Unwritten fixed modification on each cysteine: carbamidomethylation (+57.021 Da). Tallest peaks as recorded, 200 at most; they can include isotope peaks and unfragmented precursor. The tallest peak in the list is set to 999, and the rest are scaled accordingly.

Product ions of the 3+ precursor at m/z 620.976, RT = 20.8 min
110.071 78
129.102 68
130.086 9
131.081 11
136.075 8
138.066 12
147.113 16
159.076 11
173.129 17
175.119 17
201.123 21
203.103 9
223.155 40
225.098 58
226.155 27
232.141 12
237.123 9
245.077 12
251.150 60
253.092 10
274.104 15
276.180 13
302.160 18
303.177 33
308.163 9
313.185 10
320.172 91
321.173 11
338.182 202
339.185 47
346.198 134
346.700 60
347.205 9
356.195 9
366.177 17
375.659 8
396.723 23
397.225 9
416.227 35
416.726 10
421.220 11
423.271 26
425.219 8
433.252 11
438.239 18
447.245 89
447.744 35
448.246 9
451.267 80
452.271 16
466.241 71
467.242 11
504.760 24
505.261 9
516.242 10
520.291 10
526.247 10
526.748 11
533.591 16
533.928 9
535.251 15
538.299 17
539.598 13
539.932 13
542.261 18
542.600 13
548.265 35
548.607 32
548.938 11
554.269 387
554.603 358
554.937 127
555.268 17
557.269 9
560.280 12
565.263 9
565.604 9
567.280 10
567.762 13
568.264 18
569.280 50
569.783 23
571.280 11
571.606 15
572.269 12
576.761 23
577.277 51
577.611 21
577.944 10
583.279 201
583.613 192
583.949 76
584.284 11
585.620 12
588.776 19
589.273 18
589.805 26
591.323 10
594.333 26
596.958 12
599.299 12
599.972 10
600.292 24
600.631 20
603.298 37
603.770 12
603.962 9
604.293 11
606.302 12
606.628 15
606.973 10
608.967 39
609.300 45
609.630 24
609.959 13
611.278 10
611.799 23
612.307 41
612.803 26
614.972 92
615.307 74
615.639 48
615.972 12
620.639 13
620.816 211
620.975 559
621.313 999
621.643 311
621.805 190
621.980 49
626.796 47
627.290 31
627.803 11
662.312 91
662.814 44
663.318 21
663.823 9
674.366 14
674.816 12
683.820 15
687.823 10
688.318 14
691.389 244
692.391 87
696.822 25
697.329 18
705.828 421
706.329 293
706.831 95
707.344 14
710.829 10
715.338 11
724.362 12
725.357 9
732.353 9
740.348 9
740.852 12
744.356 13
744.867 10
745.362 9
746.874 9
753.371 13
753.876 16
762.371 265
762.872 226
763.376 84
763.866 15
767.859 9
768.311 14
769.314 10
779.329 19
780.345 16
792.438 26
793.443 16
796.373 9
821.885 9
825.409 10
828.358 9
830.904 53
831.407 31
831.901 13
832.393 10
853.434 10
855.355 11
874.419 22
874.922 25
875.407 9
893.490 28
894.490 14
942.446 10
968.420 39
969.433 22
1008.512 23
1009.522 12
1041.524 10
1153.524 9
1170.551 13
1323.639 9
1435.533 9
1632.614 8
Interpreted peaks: y1 +R 175.119; y2 +G 232.141; y3 +A 303.177; y4 +Y 466.241; y5 +K 594.333; y6 +P 691.389; y6^2+ 346.198; y7 +T 792.438; y7^2+ 396.723; y8 +T 893.490; y8^2+ 447.245; y9 +D 1008.512; y9^2+ 504.760; y10^2+ +E 569.280; y11^2+ +D 626.796; y12^2+ +A 662.312; y13^2+ +S 705.828; y14^2+ +L 762.371; y15^2+ +H 830.904; y15^3+ 554.269; y16^2+ +S 874.419; y16^3+ 583.279; b2 +IS 201.123; b3 +H 338.182; b4 +L 451.267; b5 +S 538.299; b7 +AD 724.362; y6-NH3 674.366; y8-H2O^2+ 438.239; y10-H2O^2+ 560.280; y13-H2O^2+ 696.822; y14-H2O^2+ 753.371; b3-H2O 320.172; b4-H2O 433.252; b5-H2O 520.291; b6-H2O 591.323; b11-H2O^2+ 576.761; a2 173.129; a4 423.271; parent-H2O^3+ 614.972; parent^3+ 620.975; internal SA-CO 131.081; internal SA 159.076; internal TT 203.103; internal HL-CO 223.155; internal SH 225.098; internal PK 226.155; internal DE 245.077; internal HL 251.150; internal SAD 274.104; immonium H 110.071; immonium Y 136.075; b3-H2O isotope 321.173; b3 isotope 339.185; y6^2+ isotope 346.700; y6^2+ 2nd isotope 347.205; y7^2+ isotope 397.225; y8^2+ isotope 447.744; y8^2+ 2nd isotope 448.246; b4 isotope 452.271; y4 isotope 467.242; y9^2+ isotope 505.261; y15^3+ isotope 554.603; y15^3+ 2nd isotope 554.937; y15^3+ 3rd isotope 555.268; y10^2+ isotope 569.783; y16^3+ isotope 583.613; y16^3+ 2nd isotope 583.949; y16^3+ 3rd isotope 584.284; parent-H2O^3+ isotope 615.307; parent-H2O^3+ 2nd isotope 615.639; parent-H2O^3+ 3rd isotope 615.972; parent^3+ isotope 621.313; parent^3+ 2nd isotope 621.643; parent^3+ 3rd isotope 621.980; y12^2+ isotope 662.814; y12^2+ 2nd isotope 663.318; y12^2+ 3rd isotope 663.823; y6 isotope 692.391; y13-H2O^2+ isotope 697.329; y13^2+ isotope 706.329; y13^2+ 2nd isotope 706.831; y14-H2O^2+ isotope 753.876; y14^2+ isotope 762.872; y14^2+ 2nd isotope 763.376; y7 isotope 793.443; y15^2+ isotope 831.407; y16^2+ isotope 874.922; y8 isotope 894.490; y9 isotope 1009.522
ID: ISHLSADEDTTPKYAGR (confident, 99%)
Modifications: none | Elemental formula: C79H125N23O29 | Calculated mass: 1859.9014 Da | Share of listed intensity explained: 78% | Bond coverage: 16 of 16 | Order not fixed by the main ion series: none

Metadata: Fragmentation used: HCD. No biological sample was used; the peptides were synthesised.